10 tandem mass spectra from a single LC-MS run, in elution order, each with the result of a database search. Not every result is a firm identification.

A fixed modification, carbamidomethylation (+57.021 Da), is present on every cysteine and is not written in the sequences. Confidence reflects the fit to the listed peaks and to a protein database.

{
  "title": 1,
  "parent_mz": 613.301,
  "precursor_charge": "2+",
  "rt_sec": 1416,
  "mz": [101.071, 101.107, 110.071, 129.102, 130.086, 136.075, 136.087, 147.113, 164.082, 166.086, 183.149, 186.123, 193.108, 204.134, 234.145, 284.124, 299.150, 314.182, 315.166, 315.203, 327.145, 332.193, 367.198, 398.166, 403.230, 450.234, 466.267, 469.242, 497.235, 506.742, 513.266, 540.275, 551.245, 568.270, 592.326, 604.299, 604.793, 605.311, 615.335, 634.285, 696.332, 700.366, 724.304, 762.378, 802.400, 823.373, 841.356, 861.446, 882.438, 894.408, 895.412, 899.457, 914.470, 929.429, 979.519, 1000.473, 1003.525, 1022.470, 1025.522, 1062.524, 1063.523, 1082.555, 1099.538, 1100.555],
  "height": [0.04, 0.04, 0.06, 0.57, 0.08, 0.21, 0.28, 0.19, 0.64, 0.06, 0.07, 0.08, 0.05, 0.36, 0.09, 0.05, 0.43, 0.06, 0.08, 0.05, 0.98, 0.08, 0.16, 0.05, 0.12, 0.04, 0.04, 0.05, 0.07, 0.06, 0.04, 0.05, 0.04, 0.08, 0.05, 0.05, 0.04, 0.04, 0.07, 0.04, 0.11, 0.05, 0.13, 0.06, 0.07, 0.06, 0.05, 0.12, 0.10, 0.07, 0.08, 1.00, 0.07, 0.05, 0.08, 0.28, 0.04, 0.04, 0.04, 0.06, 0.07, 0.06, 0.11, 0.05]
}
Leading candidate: (+26)-HYPGENVAQGK
Conf.: high
Protein's organism: Prevotella intermedia
Marked peaks:
| m/z | ion |
|---|---|
| 101.071 | immonium Q |
| 101.107 | immonium K |
| 110.071 | immonium H |
| 129.102 | y1-H2O |
| 130.086 | y1-NH3 |
| 136.075 | immonium Y |
| 136.087 | a1 |
| 147.113 | y1 |
| 164.082 | b1 |
| 186.123 | y2-H2O |
| 204.134 | y2 |
| 284.124 | internal PGE |
| 299.150 | a2 |
| 314.182 | y3-H2O |
| 315.166 | y3-NH3 |
| 327.145 | b2 |
| 332.193 | y3 |
| 398.166 | internal PGEN |
| 403.230 | y4 |
| 450.234 | y9^2 |
| 497.235 | internal PGENV |
| 568.270 | internal PGENVA |
| 604.299 | parent-H2O^2 |
| 604.793 | parent-NH3^2 |
| 724.304 | b6 |
| 802.400 | y8 |
| 823.373 | b7 |
| 882.438 | y9-NH3 |
| 894.408 | b8 |
| 895.412 | b8 isotope |
| 899.457 | y9 |
| 1022.470 | b9 |
| 1062.524 | y10 |
| 1063.523 | y10 isotope |

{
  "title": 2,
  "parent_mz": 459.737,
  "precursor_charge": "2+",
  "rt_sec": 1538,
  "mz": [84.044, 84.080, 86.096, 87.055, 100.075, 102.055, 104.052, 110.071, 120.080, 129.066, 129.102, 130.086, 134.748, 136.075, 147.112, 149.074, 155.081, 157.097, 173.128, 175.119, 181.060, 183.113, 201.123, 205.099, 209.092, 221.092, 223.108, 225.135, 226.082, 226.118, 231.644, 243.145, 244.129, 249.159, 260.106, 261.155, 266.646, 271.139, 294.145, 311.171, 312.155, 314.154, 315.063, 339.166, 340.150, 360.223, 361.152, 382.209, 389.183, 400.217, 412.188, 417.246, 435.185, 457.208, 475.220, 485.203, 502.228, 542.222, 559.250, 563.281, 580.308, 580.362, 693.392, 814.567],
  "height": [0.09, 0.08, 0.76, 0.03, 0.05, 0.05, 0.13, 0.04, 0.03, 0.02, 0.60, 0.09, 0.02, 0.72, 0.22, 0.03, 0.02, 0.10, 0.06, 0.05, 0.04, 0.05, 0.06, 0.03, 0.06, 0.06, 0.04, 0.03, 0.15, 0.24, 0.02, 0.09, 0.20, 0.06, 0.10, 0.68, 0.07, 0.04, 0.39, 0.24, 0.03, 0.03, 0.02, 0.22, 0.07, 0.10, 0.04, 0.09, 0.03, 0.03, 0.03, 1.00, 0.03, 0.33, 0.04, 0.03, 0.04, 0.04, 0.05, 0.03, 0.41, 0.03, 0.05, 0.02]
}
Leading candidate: (pyro)-ENLYGVNK
Conf.: moderate
Marked peaks:
| m/z | ion |
|---|---|
| 84.044 | a1 |
| 84.080 | immonium K-NH3 |
| 86.096 | immonium L/I |
| 87.055 | immonium N |
| 102.055 | immonium E |
| 129.102 | y1-H2O |
| 130.086 | y1-NH3 |
| 136.075 | immonium Y |
| 147.112 | y1 |
| 157.097 | internal GV |
| 221.092 | internal YG |
| 226.082 | b2 |
| 243.145 | y2-H2O |
| 244.129 | y2-NH3 |
| 261.155 | y2 |
| 271.139 | internal GVN |
| 311.171 | a3 |
| 339.166 | b3 |
| 360.223 | y3 |
| 400.217 | y4-NH3 |
| 417.246 | y4 |
| 485.203 | b4-NH3 |
| 502.228 | b4 |
| 542.222 | b5-NH3 |
| 559.250 | b5 |
| 563.281 | y5-NH3 |
| 580.308 | y5 |
| 693.392 | y6 |

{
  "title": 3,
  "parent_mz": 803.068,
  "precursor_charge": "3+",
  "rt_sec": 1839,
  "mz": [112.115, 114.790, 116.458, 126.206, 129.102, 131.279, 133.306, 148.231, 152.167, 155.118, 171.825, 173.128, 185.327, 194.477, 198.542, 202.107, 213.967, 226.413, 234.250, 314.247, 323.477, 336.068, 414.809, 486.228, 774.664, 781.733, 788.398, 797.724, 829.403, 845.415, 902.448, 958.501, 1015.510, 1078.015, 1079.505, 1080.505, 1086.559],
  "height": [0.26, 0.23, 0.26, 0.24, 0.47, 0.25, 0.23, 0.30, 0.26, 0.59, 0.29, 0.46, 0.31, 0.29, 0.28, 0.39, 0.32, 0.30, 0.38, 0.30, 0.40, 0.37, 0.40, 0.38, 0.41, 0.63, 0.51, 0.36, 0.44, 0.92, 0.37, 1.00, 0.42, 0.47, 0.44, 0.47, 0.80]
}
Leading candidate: no confident match

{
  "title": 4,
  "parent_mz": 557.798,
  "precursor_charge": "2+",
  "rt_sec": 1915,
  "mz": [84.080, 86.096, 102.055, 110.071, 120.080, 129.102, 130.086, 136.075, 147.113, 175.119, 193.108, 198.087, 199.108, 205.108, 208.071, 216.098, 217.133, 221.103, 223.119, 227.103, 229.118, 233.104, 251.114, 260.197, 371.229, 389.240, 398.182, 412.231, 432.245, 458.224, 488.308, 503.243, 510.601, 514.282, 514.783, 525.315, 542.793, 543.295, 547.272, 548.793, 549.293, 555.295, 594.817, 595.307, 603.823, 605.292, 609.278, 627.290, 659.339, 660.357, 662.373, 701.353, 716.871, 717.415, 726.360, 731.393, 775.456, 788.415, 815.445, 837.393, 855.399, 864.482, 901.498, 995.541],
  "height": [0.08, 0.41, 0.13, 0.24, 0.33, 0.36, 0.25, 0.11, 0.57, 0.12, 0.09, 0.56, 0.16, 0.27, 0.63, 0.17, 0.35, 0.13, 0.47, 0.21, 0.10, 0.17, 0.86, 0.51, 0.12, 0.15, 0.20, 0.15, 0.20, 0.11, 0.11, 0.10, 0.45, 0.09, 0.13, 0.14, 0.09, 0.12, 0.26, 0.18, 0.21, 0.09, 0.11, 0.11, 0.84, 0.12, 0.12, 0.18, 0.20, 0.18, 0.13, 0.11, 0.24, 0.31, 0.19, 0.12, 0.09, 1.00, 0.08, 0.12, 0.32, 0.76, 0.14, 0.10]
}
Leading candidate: (+26)-SHFTQVEIK
Conf.: moderate
Marked peaks:
| m/z | ion |
|---|---|
| 84.080 | immonium K-NH3 |
| 86.096 | immonium L/I |
| 102.055 | immonium E |
| 110.071 | immonium H |
| 120.080 | immonium F |
| 129.102 | y1-H2O |
| 130.086 | y1-NH3 |
| 147.113 | y1 |
| 223.119 | a2 |
| 229.118 | internal VE |
| 233.104 | b2-H2O |
| 251.114 | b2 |
| 260.197 | y2 |
| 371.229 | y3-H2O |
| 389.240 | y3 |
| 398.182 | b3 |
| 458.224 | internal TQVE |
| 488.308 | y4 |
| 548.793 | parent-H2O^2 |
| 549.293 | parent-H2O^2 isotope |
| 609.278 | b5-H2O |
| 627.290 | b5 |
| 717.415 | y6 |
| 726.360 | b6 |
| 837.393 | b7-H2O |
| 855.399 | b7 |
| 864.482 | y7 |

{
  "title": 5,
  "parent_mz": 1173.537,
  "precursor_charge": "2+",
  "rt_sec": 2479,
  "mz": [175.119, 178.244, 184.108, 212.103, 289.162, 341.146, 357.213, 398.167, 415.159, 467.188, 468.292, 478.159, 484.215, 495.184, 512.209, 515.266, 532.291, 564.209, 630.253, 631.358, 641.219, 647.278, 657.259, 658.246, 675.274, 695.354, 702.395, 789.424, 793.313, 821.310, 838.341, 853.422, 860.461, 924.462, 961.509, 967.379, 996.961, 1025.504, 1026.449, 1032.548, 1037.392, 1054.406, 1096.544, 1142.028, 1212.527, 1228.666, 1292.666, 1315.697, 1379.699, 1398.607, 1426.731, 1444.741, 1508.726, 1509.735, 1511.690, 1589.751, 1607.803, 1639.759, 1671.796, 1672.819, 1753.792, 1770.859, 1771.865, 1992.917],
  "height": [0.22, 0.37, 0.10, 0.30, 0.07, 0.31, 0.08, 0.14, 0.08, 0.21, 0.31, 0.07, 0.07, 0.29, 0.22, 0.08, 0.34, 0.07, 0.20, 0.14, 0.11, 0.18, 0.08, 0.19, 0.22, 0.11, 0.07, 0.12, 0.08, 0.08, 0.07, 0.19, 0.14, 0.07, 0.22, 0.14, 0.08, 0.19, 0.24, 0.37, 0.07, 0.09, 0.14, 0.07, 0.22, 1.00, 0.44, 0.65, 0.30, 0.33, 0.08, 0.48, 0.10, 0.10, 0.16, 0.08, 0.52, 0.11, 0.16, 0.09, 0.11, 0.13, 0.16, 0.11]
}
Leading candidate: PNEGNYYESPVATASAYPLM(ox)R
Conf.: high
Runners-up: PNEGNYYESPVATASAYP(ox)LMR (very low)
The peaks do not settle the modification site.
Molecular formula: C103H152N26O35S
Protein's organism: Prevotella intermedia
Marked peaks (best match):
| m/z | ion |
|---|---|
| 175.119 | y1 |
| 184.108 | a2 |
| 212.103 | b2 |
| 341.146 | b3 |
| 398.167 | b4 |
| 415.159 | internal NEGN |
| 468.292 | y4-CH4SO |
| 484.215 | a5 |
| 495.184 | b5-NH3 |
| 512.209 | b5 |
| 515.266 | y4-NH3 |
| 532.291 | y4 |
| 631.358 | y5-CH4SO |
| 647.278 | a6 |
| 657.259 | b6-H2O |
| 658.246 | b6-NH3 |
| 675.274 | b6 |
| 695.354 | y5 |
| 702.395 | y6-CH4SO |
| 789.424 | y7-CH4SO |
| 821.310 | b7-NH3 |
| 838.341 | b7 |
| 853.422 | y7 |
| 860.461 | y8-CH4SO |
| 924.462 | y8 |
| 961.509 | y9-CH4SO |
| 967.379 | b8 |
| 1025.504 | y9 |
| 1032.548 | y10-CH4SO |
| 1037.392 | b9-NH3 |
| 1054.406 | b9 |
| 1096.544 | y10 |
| 1228.666 | y12-CH4SO |
| 1292.666 | y12 |
| 1315.697 | y13-CH4SO |
| 1379.699 | y13 |
| 1444.741 | y14-CH4SO |
| 1607.803 | y15-CH4SO |
| 1671.796 | y15 |
| 1770.859 | y16-CH4SO |
| 1771.865 | y16-CH4SO isotope |

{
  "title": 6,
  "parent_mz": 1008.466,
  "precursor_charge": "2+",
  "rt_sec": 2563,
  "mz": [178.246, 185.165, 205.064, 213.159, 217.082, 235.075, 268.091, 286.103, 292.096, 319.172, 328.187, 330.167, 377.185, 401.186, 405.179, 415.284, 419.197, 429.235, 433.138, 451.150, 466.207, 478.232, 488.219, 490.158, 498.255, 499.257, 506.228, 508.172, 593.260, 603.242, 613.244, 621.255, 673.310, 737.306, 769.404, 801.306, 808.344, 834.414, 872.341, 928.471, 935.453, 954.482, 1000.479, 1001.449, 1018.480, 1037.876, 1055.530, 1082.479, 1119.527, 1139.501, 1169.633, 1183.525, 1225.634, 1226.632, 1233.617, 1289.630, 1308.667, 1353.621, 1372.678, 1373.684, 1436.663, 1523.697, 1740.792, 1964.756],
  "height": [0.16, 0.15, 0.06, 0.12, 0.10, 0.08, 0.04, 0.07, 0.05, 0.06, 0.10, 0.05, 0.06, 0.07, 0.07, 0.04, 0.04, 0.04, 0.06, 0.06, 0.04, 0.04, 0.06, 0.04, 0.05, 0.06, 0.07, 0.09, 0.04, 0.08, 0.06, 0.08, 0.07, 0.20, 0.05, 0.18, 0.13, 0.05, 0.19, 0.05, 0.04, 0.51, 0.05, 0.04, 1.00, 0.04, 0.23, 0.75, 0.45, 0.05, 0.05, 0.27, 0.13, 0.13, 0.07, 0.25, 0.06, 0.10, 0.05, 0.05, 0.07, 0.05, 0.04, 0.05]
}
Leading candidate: VIDTSM(ox)GLTPLAGMMM(diox)GSR
Conf.: low
Runners-up: VIDTSM(ox)GLTPLAGMM(diox)MGSR (low)
The peaks do not settle the modification site.
Protein's organism: Prevotella intermedia
Marked peaks (best match):
| m/z | ion |
|---|---|
| 185.165 | a2 |
| 213.159 | b2 |
| 292.096 | internal SM(ox)G |
| 319.172 | y3 |
| 328.187 | b3 |
| 330.167 | internal IDT |
| 405.179 | internal SM(ox)GL |
| 419.197 | internal M(ox)GLT |
| 429.235 | b4 |
| 451.150 | internal DTSM(ox) |
| 498.255 | b5-H2O |
| 613.244 | y5 |
| 769.404 | b8-CH4SO |
| 801.306 | y7 |
| 872.341 | y8 |
| 1082.479 | y10 |
| 1183.525 | y11 |
| 1353.621 | y13 |
| 1436.663 | y14-CH4SO |
| 1523.697 | y15-CH4SO |

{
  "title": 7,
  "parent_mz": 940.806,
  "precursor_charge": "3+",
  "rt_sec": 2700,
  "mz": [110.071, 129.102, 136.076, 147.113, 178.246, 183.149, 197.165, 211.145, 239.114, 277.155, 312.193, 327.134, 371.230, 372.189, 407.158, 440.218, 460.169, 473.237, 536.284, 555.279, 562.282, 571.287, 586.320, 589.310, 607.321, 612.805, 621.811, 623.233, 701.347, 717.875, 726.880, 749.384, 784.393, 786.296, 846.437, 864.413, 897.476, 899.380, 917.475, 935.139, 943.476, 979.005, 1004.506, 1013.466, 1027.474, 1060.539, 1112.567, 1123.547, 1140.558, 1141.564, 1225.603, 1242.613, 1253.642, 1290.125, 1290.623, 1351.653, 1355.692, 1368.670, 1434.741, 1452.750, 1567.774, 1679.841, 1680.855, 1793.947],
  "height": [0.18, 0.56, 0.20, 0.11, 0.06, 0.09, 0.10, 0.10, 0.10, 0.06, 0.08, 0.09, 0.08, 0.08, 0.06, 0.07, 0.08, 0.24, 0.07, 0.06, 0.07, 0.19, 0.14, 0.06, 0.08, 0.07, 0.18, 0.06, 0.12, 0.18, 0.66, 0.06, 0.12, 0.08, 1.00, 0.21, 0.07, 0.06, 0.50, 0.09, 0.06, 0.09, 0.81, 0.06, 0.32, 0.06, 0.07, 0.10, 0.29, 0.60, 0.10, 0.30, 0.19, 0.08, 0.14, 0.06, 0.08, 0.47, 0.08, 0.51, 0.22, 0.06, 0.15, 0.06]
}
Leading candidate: KIESNEYYLIDPLTHSAPYLTN(-nh3)GAK
Conf.: moderate
Marked peaks:
| m/z | ion |
|---|---|
| 110.071 | immonium H |
| 129.102 | y1-H2O |
| 136.076 | immonium Y |
| 147.113 | y1 |
| 183.149 | internal PL-CO |
| 211.145 | internal PL |
| 239.114 | internal TH |
| 277.155 | internal YL |
| 312.193 | internal PLT |
| 327.134 | internal YY |
| 371.230 | b3 |
| 372.189 | y4 |
| 407.158 | internal NEY |
| 440.218 | internal YYL |
| 460.169 | internal ESNE |
| 473.237 | y5 |
| 536.284 | internal PLTHS |
| 555.279 | b5-NH3 |
| 562.282 | y11-H2O^2 |
| 571.287 | y11^2 |
| 586.320 | y6 |
| 607.321 | internal PLTHSA |
| 612.805 | y12-H2O^2 |
| 621.811 | y12^2 |
| 701.347 | b6 |
| 717.875 | y14-H2O^2 |
| 726.880 | y14^2 |
| 749.384 | y7 |
| 784.393 | y15^2 |
| 846.437 | y8 |
| 864.413 | b7 |
| 897.476 | y17^2 |
| 917.475 | y9 |
| 935.139 | parent-NH3^3 |
| 943.476 | b16-H2O^2 |
| 979.005 | y18^2 |
| 1004.506 | y10 |
| 1027.474 | b8 |
| 1060.539 | y19^2 |
| 1112.567 | a9 |
| 1140.558 | b9 |
| 1141.564 | y11 |
| 1225.603 | y22^2 |
| 1242.613 | y12 |
| 1253.642 | b10 |
| 1290.125 | y23^2 |
| 1290.623 | y23^2 isotope |
| 1351.653 | b11-NH3 |
| 1355.692 | y13 |
| 1368.670 | b11 |
| 1434.741 | y14-H2O |
| 1452.750 | y14 |
| 1567.774 | y15 |
| 1679.841 | b14 |
| 1680.855 | y16 |
| 1793.947 | y17 |

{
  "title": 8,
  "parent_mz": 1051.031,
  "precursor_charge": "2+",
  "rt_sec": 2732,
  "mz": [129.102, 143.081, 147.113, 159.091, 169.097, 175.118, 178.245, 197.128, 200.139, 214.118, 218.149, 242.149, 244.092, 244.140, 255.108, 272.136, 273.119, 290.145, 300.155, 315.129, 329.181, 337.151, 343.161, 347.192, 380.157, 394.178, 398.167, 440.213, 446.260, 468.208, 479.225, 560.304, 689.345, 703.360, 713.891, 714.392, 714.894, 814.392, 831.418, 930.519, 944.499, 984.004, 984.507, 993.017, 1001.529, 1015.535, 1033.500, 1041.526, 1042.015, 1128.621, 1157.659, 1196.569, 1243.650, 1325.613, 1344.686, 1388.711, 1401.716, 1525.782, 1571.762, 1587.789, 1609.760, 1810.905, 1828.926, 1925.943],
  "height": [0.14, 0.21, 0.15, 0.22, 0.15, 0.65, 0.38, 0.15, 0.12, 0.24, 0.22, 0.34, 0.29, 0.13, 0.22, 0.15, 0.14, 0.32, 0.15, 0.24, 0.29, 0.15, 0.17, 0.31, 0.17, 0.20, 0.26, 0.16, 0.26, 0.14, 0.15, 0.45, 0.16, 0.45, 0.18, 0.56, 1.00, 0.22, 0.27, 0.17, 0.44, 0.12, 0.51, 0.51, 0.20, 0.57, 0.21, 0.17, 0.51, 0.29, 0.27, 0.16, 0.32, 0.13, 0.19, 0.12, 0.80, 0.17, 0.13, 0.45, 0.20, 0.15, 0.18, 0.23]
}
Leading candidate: AAVNGTWGTDIALQE(me)NVEAK
Conf.: high
Molecular formula: C91H145N25O32
Marked peaks:
| m/z | ion |
|---|---|
| 129.102 | y1-H2O |
| 143.081 | b2 |
| 147.113 | y1 |
| 159.091 | immonium W |
| 200.139 | y2-H2O |
| 214.118 | internal VN |
| 218.149 | y2 |
| 242.149 | b3 |
| 255.108 | internal NGT-H2O |
| 273.119 | internal NGT |
| 300.155 | internal DIA |
| 329.181 | y3-H2O |
| 343.161 | internal NVE |
| 347.192 | y3 |
| 446.260 | y4 |
| 560.304 | y5 |
| 703.360 | y6 |
| 814.392 | y7-NH3 |
| 831.418 | y7 |
| 944.499 | y8 |
| 1015.535 | y9 |
| 1042.015 | parent-H2O^2 |
| 1128.621 | y10 |
| 1243.650 | y11 |
| 1344.686 | y12 |
| 1401.716 | y13 |
| 1587.789 | y14 |

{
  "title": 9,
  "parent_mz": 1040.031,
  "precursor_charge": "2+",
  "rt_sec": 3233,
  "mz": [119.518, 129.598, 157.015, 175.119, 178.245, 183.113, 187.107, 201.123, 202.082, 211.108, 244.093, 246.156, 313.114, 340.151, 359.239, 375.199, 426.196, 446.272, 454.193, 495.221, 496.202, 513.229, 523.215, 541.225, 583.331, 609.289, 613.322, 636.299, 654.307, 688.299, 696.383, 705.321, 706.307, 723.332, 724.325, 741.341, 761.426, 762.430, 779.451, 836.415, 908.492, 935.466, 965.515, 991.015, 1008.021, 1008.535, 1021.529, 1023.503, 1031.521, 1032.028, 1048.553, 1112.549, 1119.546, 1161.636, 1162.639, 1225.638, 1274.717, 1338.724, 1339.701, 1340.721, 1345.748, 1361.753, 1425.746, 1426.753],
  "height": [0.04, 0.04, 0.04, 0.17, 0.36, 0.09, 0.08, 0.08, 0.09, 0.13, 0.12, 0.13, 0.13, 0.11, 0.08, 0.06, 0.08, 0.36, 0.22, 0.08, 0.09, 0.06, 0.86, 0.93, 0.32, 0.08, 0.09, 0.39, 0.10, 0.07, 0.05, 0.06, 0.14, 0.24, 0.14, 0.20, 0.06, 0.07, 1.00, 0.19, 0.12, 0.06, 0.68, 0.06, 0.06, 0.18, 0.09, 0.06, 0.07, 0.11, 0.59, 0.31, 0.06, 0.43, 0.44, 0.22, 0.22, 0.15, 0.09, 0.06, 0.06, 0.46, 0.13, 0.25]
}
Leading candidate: (pyro)-EVENSLSLLM(ox)GEPVHSIAR
Conf.: moderate
Marked peaks:
| m/z | ion |
|---|---|
| 175.119 | y1 |
| 183.113 | a2 |
| 201.123 | internal SL |
| 202.082 | internal NS |
| 211.108 | b2 |
| 244.093 | internal EN |
| 246.156 | y2 |
| 340.151 | b3 |
| 359.239 | y3 |
| 426.196 | a4 |
| 446.272 | y4 |
| 454.193 | b4 |
| 513.229 | a5 |
| 523.215 | b5-H2O |
| 541.225 | b5 |
| 583.331 | y5 |
| 613.322 | y11^2 |
| 636.299 | b6-H2O |
| 654.307 | b6 |
| 723.332 | b7-H2O |
| 741.341 | b7 |
| 762.430 | y7-NH3 |
| 779.451 | y7 |
| 836.415 | b8-H2O |
| 908.492 | y8 |
| 965.515 | y9 |
| 1031.521 | parent-NH3^2 |
| 1032.028 | parent-NH3^2 isotope |
| 1048.553 | y10-CH4SO |
| 1112.549 | y10 |
| 1161.636 | y11-CH4SO |
| 1162.639 | y11-CH4SO isotope |
| 1225.638 | y11 |
| 1274.717 | y12-CH4SO |
| 1338.724 | y12 |
| 1361.753 | y13-CH4SO |
| 1425.746 | y13 |

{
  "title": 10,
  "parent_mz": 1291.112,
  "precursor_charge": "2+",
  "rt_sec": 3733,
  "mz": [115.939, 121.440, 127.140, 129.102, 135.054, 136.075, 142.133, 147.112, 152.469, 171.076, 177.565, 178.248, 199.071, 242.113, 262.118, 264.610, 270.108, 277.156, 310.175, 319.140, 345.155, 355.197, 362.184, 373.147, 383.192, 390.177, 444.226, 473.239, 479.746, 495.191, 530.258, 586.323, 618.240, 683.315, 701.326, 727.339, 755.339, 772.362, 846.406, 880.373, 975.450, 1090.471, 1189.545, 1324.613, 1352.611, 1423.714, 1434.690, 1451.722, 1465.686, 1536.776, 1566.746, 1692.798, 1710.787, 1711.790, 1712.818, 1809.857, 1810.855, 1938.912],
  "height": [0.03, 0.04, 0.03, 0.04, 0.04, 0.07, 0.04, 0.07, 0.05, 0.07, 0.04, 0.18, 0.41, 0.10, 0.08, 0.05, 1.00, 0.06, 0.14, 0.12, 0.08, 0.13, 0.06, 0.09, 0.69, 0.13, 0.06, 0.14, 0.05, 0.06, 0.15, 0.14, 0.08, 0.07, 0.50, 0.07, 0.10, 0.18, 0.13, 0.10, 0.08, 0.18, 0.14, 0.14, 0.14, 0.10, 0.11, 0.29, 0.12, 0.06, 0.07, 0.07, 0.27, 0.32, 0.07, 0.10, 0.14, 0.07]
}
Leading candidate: (+26)-DGAIFNGAVGSTLYVDEMELYYK
Conf.: high
Marked peaks:
| m/z | ion |
|---|---|
| 129.102 | y1-H2O |
| 136.075 | immonium Y |
| 147.112 | y1 |
| 171.076 | a2 |
| 199.071 | b2 |
| 242.113 | a3 |
| 262.118 | internal FN |
| 270.108 | b3 |
| 277.156 | internal LY |
| 310.175 | y2 |
| 319.140 | internal FNG |
| 355.197 | a4 |
| 383.192 | b4 |
| 390.177 | internal FNGA |
| 473.239 | y3 |
| 530.258 | b5 |
| 586.323 | y4 |
| 683.315 | b7-H2O |
| 701.326 | b7 |
| 755.339 | b8-NH3 |
| 772.362 | b8 |
| 846.406 | y6 |
| 975.450 | y7 |
| 1090.471 | y8 |
| 1189.545 | y9 |
| 1352.611 | y10 |
| 1465.686 | y11 |
| 1566.746 | y12 |
| 1692.798 | y14-H2O |
| 1710.787 | y14 |
| 1711.790 | y14 isotope |
| 1809.857 | y15 |
| 1810.855 | y15 isotope |

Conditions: The sample was prepared from Prevotella intermedia ATCC 25611 = DSM 20706. Sample details: strain: ATCC 25611. Protease used: trypsin. Instrument used: Orbitrap Fusion Lumos.